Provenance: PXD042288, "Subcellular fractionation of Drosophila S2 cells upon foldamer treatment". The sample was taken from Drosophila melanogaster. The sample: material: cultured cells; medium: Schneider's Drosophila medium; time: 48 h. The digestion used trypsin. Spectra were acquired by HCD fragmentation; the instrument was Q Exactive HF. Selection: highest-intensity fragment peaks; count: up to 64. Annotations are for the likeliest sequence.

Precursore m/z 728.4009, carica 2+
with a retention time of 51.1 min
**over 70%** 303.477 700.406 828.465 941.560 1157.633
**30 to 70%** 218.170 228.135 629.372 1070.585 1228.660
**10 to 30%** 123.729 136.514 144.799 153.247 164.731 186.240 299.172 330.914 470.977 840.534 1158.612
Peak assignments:
y9: 941.560
y8: 828.465
y7: 700.406
y11: 1157.633
y6: 629.372
y12: 1228.660
y10: 1070.585
b2: 228.135
b3: 299.172
Top candidate: INASELQAALVNGR
Estimated probability: 99%
Modifications: none; Elemental formula: C61H106N20O21; Theoretical neutral mass: 1454.7841 Da; Share of listed intensity explained: 65%; Cleavages seen: 7 of 13; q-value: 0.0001; Taxon: Drosophila melanogaster; Order taken from the database: I1-N2, A9-R14